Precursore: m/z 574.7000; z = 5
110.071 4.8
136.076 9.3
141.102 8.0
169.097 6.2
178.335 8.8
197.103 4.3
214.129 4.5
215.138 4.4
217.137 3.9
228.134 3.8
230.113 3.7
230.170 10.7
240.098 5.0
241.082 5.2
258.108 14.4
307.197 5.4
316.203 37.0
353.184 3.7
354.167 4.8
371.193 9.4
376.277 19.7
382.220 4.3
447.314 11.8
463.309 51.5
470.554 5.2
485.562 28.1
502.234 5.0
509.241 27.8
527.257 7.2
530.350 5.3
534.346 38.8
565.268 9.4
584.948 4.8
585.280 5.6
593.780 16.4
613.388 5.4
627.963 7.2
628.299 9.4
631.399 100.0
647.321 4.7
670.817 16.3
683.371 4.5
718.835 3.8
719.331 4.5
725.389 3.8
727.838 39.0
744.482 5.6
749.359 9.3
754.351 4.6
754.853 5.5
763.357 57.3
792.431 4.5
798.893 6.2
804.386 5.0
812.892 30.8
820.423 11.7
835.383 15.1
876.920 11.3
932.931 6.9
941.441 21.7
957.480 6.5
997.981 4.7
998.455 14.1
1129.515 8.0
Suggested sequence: GRPAPGFHHGDGPGNAVQEIMIPASK[TMT6plex] (prob. 99%)
Elemental formula: C123[13C]4H198N37[15N]O36S
Monoisotopic mass: 2868.4656 Da
Cleavages seen: 18 of 25
Source protein: Far upstream element-binding protein 1 (FUBP1, Q96AE4)
Organism: Homo sapiens
Order taken from the database: G1-R2, P3-A4, P5-H8, G10-D11, P13-G14
Explained peaks: y1 376.277, y2 463.309, y3 534.346, y4 631.399, y4^2 316.203, y5 744.482, b2 214.129, b4 382.220, b8 820.423, b9 957.480, b11^2 565.268, b12^2 593.780, b14^2 670.817, b15^2 727.838, b15^3 485.562, b16^2 763.357, b16^3 509.241, b17^2 812.892, b18^2 876.920, b18^3 584.948, b19^2 941.441, b19^3 627.963, b20^2 997.981, y4-H2O 613.388, y4-H2O^2 307.197, b2-NH3 197.103, b15-H2O^2 718.835, b15-NH3^2 719.331, b16-H2O^2 754.351, b19-NH3^2 932.931, a8 792.431, internal-PA-CO 141.102, internal-PA 169.097, internal-VQ 228.134, internal-QE-CO 230.113, internal-QE-H2O 240.098, internal-QE 258.108, internal-QEI-H2O 353.184, internal-QEI 371.193, internal-QEIM 502.234, immonium H 110.071, cleaved tag 230.170, b18^3 M+1 585.280, b19^3 M+1 628.299, b16-H2O^2 M+1 754.853

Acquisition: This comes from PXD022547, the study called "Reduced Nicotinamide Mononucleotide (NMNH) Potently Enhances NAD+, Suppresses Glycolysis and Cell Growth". The biological source of the sample is Homo sapiens. The sample: material: cultured cells. Digestion of the proteins employed trypsin. Instrument: Orbitrap Fusion Lumos; fragmentation: HCD.